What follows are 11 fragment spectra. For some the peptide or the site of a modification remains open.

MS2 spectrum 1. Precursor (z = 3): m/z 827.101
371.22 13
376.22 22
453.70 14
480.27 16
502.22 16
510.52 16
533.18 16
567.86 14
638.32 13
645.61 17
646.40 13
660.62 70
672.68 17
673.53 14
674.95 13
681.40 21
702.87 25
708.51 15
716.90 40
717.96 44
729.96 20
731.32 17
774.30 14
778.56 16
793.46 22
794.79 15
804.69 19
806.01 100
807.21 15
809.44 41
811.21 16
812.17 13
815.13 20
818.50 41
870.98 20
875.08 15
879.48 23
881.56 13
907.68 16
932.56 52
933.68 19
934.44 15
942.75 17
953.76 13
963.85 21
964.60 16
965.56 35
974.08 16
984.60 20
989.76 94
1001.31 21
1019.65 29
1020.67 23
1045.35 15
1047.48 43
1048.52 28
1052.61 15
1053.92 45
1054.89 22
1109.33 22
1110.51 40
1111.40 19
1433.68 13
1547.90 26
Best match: [TMT6plex]-ESSLM[Oxidation]LLDQGLDPLGYEIQL (very likely, 90%)
Identified fragments: 502.22 -> y4 | 660.62 -> b10++ | 716.90 -> b11++ | 793.46 -> b5 | 818.50 -> y7-NH3 | 879.48 -> b14++ | 932.56 -> y8 | 933.68 -> y8 iso1 | 989.76 -> b16++ | 1019.65 -> b7 | 1020.67 -> b7 iso1 | 1047.48 -> y9 | 1048.52 -> y9 iso1 | 1053.92 -> b17++ | 1110.51 -> b18++ | 1547.90 -> b12

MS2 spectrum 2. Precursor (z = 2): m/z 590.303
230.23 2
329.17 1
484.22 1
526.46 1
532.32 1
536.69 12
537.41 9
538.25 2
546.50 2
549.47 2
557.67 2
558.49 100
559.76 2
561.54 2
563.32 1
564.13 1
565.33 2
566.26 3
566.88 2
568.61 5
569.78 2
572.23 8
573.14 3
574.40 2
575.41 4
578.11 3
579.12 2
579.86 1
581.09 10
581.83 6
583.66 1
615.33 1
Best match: [TMT6plex]-SM[Oxidation]TPTQNR (toss-up, 60%)
Identified fragments: 537.41 -> a3 | 565.33 -> b3 | 581.09 -> precursor-H2O++

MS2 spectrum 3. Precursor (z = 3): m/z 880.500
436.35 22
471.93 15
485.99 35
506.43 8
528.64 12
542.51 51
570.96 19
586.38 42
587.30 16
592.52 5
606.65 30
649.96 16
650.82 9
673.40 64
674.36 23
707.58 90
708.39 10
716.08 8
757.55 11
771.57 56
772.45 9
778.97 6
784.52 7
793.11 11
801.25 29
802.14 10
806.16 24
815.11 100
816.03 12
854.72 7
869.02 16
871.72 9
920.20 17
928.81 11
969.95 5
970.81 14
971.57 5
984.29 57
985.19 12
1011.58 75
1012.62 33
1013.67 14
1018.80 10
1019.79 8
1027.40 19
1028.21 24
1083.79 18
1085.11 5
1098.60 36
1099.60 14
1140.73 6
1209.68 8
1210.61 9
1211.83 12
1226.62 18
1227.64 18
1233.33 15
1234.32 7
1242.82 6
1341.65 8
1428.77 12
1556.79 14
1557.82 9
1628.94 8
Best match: [TMT6plex]-K[TMT6plex]GLNVIGASDQSPLQSPSNLR (near certain, 99%)
Identified fragments: 436.35 -> b4++ | 485.99 -> b5++ | 506.43 -> y9++ | 542.51 -> b6++ | 570.96 -> b7++ | 586.38 -> y5 | 587.30 -> y5 iso1 | 606.65 -> b8++ | 649.96 -> b9++ | 673.40 -> y6 | 674.36 -> y6 iso1 | 707.58 -> b10++ | 757.55 -> b3 | 771.57 -> b11++ | 778.97 -> y15++ | 784.52 -> y7-NH3 | 806.16 -> b12-H2O++ | 815.11 -> b12++ | 871.72 -> b4 | 920.20 -> b14++ | 970.81 -> b5 | 984.29 -> b15++ | 1011.58 -> y9 | 1012.62 -> y9 iso1 | 1018.80 -> b16-H2O++ or y20-NH3++ | 1027.40 -> y20++ or b16++ | 1083.79 -> b6 | 1098.60 -> y10 | 1099.60 -> y10 iso1 | 1140.73 -> b7 | 1209.68 -> y11-NH3 | 1211.83 -> b8 | 1226.62 -> y11 | 1233.33 -> b20++ | 1341.65 -> y12 | 1428.77 -> y13 | 1556.79 -> y15 | 1557.82 -> y15 iso1 | 1628.94 -> b12

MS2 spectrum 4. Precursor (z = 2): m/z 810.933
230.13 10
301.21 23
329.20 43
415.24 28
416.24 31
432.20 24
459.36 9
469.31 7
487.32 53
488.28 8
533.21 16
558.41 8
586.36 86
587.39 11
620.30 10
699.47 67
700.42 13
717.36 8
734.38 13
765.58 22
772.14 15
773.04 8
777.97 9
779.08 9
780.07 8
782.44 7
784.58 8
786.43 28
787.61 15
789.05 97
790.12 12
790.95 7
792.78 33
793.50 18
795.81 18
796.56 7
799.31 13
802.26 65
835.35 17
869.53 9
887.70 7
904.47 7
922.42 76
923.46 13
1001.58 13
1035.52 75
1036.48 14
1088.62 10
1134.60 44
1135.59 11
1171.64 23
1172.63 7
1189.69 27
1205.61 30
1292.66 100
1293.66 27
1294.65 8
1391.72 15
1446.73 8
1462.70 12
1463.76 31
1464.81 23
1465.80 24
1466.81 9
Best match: [TMT6plex]-VSAVISTNSTPC[Carbamidomethyl]R (near certain, 99%)
Identified fragments: 301.21 -> a1 | 329.20 -> b1 | 415.24 -> y3-NH3 | 416.24 -> b2 | 432.20 -> y3 | 459.36 -> a3 | 469.31 -> b3-H2O | 487.32 -> b3 | 488.28 -> b3 iso1 | 533.21 -> y4 | 558.41 -> a4 | 586.36 -> b4 | 587.39 -> b4 iso1 | 620.30 -> y5 | 699.47 -> b5 | 700.42 -> b5 iso1 | 717.36 -> y6-NH3 | 734.38 -> y6 | 786.43 -> b6 | 787.61 -> b6 iso1 | 802.26 -> precursor-H2O++ | 835.35 -> y7 | 869.53 -> b7-H2O | 887.70 -> b7 | 904.47 -> y8-H2O | 922.42 -> y8 | 923.46 -> y8 iso1 | 1001.58 -> b8 | 1035.52 -> y9 | 1036.48 -> y9 iso1 | 1088.62 -> b9 | 1134.60 -> y10 | 1135.59 -> y10 iso1 | 1171.64 -> b10-H2O | 1189.69 -> b10 | 1205.61 -> y11 | 1292.66 -> y12 | 1293.66 -> y12 iso1 | 1446.73 -> b12

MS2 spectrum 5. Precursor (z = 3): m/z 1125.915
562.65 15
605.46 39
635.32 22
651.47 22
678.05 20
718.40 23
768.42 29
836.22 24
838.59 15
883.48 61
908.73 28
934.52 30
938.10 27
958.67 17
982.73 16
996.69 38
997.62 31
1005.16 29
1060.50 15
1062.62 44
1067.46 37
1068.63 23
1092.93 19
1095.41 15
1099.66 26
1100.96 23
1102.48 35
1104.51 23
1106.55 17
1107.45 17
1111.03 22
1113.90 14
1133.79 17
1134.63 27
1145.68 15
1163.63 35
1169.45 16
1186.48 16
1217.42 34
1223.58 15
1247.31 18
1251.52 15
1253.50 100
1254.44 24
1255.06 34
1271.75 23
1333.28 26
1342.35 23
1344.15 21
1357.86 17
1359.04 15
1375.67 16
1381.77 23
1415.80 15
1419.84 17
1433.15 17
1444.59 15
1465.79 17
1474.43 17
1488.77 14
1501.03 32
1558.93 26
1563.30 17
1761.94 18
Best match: [TMT6plex]-AQPLEDLAGFTELSETSGHTQESLTAGK[TMT6plex] (near certain, 99%)
Identified fragments: 605.46 -> y4 | 718.40 -> y5 | 768.42 -> b5 | 883.48 -> b6 | 934.52 -> y7 | 938.10 -> y16++ | 996.69 -> b7 | 997.62 -> b7 iso1 | 1062.62 -> y8 | 1067.46 -> b8 | 1068.63 -> b8 iso1 | 1145.68 -> y9-H2O | 1163.63 -> y9 | 1247.31 -> y22++ | 1271.75 -> b10 | 1357.86 -> y11 | 1359.04 -> y11 iso1 | 1474.43 -> y26++ | 1501.03 -> b27++ | 1761.94 -> y15

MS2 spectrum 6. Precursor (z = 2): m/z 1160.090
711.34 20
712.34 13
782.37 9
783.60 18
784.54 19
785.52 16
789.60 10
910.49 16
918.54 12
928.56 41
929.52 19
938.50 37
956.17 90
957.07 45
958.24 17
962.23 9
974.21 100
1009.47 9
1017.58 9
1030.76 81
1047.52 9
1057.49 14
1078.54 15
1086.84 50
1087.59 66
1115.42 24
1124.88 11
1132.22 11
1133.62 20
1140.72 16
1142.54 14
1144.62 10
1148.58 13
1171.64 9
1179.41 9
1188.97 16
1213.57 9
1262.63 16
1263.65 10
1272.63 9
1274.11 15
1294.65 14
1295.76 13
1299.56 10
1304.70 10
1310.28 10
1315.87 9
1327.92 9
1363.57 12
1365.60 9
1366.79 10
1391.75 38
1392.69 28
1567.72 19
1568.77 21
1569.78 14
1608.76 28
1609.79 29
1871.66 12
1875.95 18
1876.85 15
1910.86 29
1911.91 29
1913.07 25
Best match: [TMT6plex]-FTTPIEETGGEGC[Carbamidomethyl]PAVALIQ (very likely, 90%)
Identified fragments: 711.34 -> y7 | 789.60 -> b5 | 910.49 -> y9-H2O | 918.54 -> b6 | 928.56 -> y9 | 929.52 -> y9 iso1 | 1047.52 -> b7 | 1057.49 -> y10 | 1148.58 -> b8 | 1171.64 -> y12 | 1262.63 -> b10 | 1263.65 -> b10 iso1 | 1272.63 -> y13 | 1391.75 -> b11 | 1392.69 -> b11 iso1 | 1608.76 -> b13 | 1609.79 -> b13 iso1 | 1875.95 -> b16 | 1876.85 -> b16 iso1

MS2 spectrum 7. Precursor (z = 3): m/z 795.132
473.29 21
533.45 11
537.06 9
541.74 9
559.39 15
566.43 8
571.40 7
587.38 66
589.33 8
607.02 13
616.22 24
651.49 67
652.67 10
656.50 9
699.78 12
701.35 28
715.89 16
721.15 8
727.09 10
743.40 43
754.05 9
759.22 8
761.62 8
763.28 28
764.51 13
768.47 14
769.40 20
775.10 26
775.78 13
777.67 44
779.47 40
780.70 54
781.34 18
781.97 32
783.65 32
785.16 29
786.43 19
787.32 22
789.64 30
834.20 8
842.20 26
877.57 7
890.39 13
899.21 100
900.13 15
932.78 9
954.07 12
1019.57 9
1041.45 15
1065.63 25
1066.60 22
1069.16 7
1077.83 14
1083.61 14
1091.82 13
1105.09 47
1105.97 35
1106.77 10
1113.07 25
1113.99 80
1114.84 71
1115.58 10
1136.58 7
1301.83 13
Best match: [TMT6plex]-K[TMT6plex]PLTSSSAAPQRPISTQR (near certain, 99%)
Identified fragments: 473.29 -> y4-H2O | 537.06 -> b6++ | 541.74 -> y9++ | 559.39 -> a1 | 571.40 -> b7-H2O++ | 587.38 -> b1 | 616.22 -> b8++ | 651.49 -> b9++ | 656.50 -> y12++ or a2 | 699.78 -> y13++ or b10++ | 701.35 -> y6 | 743.40 -> y14++ | 779.47 -> b3-H2O | 842.20 -> b12++ | 899.21 -> y17++ | 1041.45 -> b16++ | 1105.09 -> b17++ | 1136.58 -> y10-NH3 | 1301.83 -> b9

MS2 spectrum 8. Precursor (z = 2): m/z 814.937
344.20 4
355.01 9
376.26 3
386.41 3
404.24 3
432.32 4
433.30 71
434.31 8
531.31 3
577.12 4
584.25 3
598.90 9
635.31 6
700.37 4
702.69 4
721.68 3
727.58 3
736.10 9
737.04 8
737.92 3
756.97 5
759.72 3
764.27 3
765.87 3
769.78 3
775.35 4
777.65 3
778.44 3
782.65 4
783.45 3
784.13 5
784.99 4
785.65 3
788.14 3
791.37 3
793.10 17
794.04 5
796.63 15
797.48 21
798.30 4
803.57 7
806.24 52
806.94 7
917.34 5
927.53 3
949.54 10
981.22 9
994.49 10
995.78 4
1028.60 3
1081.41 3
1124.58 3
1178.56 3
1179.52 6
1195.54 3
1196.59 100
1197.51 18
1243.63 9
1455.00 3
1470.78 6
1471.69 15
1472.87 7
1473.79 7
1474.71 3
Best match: [TMT6plex]-RSQTYESDGK[TMT6plex] (near certain, 99%)
Identified fragments: 376.26 -> y1 | 386.41 -> b1 | 433.30 -> y2 | 434.31 -> y2 iso1 | 531.31 -> y3-NH3 | 584.25 -> b3-NH3 | 598.90 -> b8++ | 635.31 -> y4 | 806.24 -> precursor-H2O++ | 927.53 -> y6 | 994.49 -> b6 | 1028.60 -> y7 | 1081.41 -> b7 | 1178.56 -> b8-H2O | 1179.52 -> b8-NH3 | 1196.59 -> b8 | 1197.51 -> b8 iso1 | 1243.63 -> y9

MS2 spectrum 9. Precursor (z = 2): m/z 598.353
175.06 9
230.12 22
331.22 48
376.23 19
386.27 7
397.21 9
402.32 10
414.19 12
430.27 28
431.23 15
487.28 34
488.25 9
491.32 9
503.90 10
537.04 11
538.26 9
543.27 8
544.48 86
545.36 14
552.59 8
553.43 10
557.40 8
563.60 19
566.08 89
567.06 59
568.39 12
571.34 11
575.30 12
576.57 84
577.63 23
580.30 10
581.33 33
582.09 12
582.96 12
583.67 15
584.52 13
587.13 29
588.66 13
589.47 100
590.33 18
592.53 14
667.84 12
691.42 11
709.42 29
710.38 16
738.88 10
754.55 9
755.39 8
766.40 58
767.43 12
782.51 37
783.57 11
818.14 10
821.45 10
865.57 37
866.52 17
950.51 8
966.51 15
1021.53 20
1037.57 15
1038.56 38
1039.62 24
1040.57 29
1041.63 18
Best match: [TMT6plex]-TVGPPTPAAR (near certain, 99%)
Identified fragments: 175.06 -> y1 | 331.22 -> b1 | 397.21 -> y4-NH3 | 402.32 -> a2 | 414.19 -> y4 | 430.27 -> b2 | 487.28 -> b3 | 488.25 -> b3 iso1 | 589.47 -> precursor-H2O++ | 691.42 -> y7-H2O | 709.42 -> y7 | 710.38 -> y7 iso1 | 766.40 -> y8 | 767.43 -> y8 iso1 | 782.51 -> b6 | 783.57 -> b6 iso1 | 865.57 -> y9 | 866.52 -> y9 iso1 | 950.51 -> b8 | 1021.53 -> b9

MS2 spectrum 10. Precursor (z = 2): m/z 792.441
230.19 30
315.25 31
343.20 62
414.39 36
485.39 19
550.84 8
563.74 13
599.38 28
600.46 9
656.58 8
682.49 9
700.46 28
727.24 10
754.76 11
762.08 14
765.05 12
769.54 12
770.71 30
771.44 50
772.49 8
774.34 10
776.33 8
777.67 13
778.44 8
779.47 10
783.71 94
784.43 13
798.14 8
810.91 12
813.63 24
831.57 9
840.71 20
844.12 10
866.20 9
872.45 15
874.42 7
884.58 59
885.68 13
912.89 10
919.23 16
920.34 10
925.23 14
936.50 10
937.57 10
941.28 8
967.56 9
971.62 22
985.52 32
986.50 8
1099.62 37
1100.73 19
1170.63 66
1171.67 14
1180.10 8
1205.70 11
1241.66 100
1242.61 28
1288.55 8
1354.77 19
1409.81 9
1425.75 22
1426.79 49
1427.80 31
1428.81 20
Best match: [TMT6plex]-LAANTIASFSGFR (near certain, 99%)
Identified fragments: 315.25 -> a1 | 343.20 -> b1 | 414.39 -> b2 | 485.39 -> b3 | 599.38 -> b4 | 600.46 -> b4 iso1 | 682.49 -> b5-H2O | 700.46 -> b5 or y6 | 771.44 -> y7 | 772.49 -> y7 iso1 | 783.71 -> precursor-H2O++ | 813.63 -> b6 | 884.58 -> y8 or b7 | 967.56 -> y9-H2O | 971.62 -> b8 | 985.52 -> y9 | 986.50 -> y9 iso1 | 1099.62 -> y10 | 1170.63 -> y11 | 1171.67 -> y11 iso1 | 1205.70 -> b10 | 1241.66 -> y12 | 1242.61 -> y12 iso1 | 1409.81 -> b12

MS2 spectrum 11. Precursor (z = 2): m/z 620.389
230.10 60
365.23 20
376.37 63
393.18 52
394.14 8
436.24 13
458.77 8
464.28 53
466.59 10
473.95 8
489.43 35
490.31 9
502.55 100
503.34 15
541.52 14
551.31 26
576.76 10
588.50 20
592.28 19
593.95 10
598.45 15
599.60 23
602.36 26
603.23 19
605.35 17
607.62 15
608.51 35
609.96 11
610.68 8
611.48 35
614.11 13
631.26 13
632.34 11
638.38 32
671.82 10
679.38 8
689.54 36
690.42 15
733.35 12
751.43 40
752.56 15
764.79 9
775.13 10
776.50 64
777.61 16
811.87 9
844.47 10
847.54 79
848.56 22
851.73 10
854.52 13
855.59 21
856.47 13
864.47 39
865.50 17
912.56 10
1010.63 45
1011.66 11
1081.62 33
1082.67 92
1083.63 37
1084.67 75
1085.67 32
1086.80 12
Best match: [TMT6plex]-YASSLLK[TMT6plex] (near certain, 99%)
Identified fragments: 365.23 -> a1 | 376.37 -> y1 | 393.18 -> b1 | 394.14 -> b1 iso1 | 436.24 -> a2 | 464.28 -> b2 | 489.43 -> y2 | 490.31 -> y2 iso1 | 551.31 -> b3 | 602.36 -> y3 | 611.48 -> precursor-H2O++ | 638.38 -> b4 | 689.54 -> y4 | 690.42 -> y4 iso1 | 733.35 -> b5-H2O | 751.43 -> b5 | 752.56 -> b5 iso1 | 776.50 -> y5 | 777.61 -> y5 iso1 | 847.54 -> y6 | 848.56 -> y6 iso1 | 864.47 -> b6 | 865.50 -> b6 iso1

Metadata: Species of origin: Homo sapiens. Proteolysis: trypsin. Precursors were fragmented using CID; instrument: Orbitrap Fusion. Low-resolution MS/MS; allow 0.5 m/z on fragment masses.